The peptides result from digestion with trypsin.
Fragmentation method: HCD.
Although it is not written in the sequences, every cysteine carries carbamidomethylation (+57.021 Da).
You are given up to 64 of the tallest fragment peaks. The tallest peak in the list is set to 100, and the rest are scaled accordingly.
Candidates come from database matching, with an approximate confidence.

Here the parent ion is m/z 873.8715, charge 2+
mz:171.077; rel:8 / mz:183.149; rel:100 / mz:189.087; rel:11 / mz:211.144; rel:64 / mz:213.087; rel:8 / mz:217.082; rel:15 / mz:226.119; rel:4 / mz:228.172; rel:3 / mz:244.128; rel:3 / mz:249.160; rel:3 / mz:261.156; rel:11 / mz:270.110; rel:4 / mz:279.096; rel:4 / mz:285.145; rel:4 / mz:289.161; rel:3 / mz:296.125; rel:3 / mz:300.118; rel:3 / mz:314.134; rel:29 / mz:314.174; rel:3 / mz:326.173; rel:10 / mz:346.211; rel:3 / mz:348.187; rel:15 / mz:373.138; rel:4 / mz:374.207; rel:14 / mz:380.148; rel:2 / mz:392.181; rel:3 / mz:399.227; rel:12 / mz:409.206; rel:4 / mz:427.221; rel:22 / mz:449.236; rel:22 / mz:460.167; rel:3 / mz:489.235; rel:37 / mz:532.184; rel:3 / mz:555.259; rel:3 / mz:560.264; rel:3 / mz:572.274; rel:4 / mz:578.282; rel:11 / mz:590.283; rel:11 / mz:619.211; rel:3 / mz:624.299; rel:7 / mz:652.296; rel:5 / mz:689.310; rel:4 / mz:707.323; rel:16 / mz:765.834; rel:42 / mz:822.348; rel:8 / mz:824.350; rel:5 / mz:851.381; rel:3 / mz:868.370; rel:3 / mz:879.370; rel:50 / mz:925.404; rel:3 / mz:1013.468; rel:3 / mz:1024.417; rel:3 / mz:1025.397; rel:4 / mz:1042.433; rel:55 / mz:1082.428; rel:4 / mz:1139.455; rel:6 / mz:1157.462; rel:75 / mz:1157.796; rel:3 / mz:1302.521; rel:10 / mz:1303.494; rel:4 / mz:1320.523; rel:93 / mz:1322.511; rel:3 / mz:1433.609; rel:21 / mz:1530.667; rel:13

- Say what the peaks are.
  261.156 = y2+ +NK; 348.187 = y3+ +S; 449.236 = y4+ +T; 578.282 = y5+ +E; 707.323 = y6+ +E; 822.348 = y7+ +D; 879.370 = y8+ +G; 1042.433 = y9+ +Y; 1157.462 = y10+ +D; 1320.523 = y11+ +Y; 1433.609 = y12+ +L; 1530.667 = y13+ +P; 765.834 = y13++; 217.082 = b2+ +TD; 314.134 = b3+ +P; 427.221 = b4+ +L; 590.283 = b5+ +Y; 868.370 = b7+ +DY; 244.128 = y2-NH3+; 560.264 = y5-H2O+; 689.310 = y6-H2O+; 1024.417 = y9-H2O+; 1139.455 = y10-H2O+; 1302.521 = y11-H2O+; 1303.494 = y11-NH3+; 296.125 = b3-H2O+; 409.206 = b4-H2O+; 572.274 = b5-H2O+; 189.087 = a2+; 399.227 = a4+; 183.149 = internal PL-CO; 211.144 = internal PL; 213.087 = internal DP; 279.096 = internal YD; 326.173 = internal DPL; 374.207 = internal PLY; 392.181 = internal LYD; 489.235 = internal DPLY; 652.296 = internal PLYDY

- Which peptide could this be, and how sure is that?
  TDPLYDYGDEETSNK, 99%

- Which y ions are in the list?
  y2, y3, y4, y5, y6, y7, y8, y9, y10, y11, y12 and y13.

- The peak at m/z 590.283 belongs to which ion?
  Identity of m/z 590.283: b5+ - the first 5 residues (TDPLY), charge 1+.

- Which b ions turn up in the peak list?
  b2, b3, b4, b5 and b7.

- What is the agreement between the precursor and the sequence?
  Computed m/z 873.8707, giving +0.9 ppm error.